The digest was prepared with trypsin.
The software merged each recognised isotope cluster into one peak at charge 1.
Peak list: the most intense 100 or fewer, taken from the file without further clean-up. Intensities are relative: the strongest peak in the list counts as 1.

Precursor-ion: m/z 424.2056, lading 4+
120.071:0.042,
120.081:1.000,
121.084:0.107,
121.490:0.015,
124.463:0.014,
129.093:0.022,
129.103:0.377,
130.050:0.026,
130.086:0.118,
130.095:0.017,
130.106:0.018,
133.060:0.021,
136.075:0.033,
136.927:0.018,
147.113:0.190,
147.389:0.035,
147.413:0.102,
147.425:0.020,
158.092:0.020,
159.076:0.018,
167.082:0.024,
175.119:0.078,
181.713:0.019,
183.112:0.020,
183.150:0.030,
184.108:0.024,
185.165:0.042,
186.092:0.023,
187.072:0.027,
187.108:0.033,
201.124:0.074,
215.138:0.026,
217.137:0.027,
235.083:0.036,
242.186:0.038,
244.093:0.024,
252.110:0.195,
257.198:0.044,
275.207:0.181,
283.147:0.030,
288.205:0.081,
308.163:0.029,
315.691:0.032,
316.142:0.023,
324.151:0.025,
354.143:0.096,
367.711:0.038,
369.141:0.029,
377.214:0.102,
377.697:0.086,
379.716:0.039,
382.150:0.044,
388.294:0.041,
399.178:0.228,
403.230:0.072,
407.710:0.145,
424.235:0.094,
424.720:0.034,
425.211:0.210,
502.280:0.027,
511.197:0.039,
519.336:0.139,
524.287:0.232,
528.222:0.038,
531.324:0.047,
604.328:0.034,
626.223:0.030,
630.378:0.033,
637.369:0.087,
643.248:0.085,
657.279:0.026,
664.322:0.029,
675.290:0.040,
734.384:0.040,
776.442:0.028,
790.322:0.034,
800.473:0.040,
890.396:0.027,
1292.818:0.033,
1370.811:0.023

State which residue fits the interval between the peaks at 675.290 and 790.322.
Between the peaks lies a gap of 115.032, matching aspartate (D), for which the residue mass is 115.027.

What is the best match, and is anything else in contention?
- FNHFEDQEQMIKK: 0.99

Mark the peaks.
120.08 = immonium F, 129.10 = y1-H2O, 399.18 = b3, 252.11 = internal NH, 147.11 = y1, 275.21 = y2, 519.34 = y4, 130.09 = y1-NH3, 121.08 = immonium F 13C, 257.20 = y2-H2O, 382.15 = b3-NH3, 388.29 = y3, 675.29 = b5, 379.72 = y6-H2O++, 242.19 = internal IK, 528.22 = internal NHFE, 790.32 = b6, 630.38 = y5-NH3, 315.69 = y5-NH3++, 776.44 = y6, 657.28 = b5-H2O, 244.09 = internal DQ

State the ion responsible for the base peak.
m/z 120.081 is due to immonium F, that is, the immonium ion of phenylalanine.

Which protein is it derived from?
Alpha-2-macroglobulin receptor-associated protein (LOC113496681, A0A7E5VTW7, Trichoplusia ni), residues 322 to 334.

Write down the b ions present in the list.
b3, b5 and b6.

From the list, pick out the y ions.
y1, y2, y3, y4 and y6.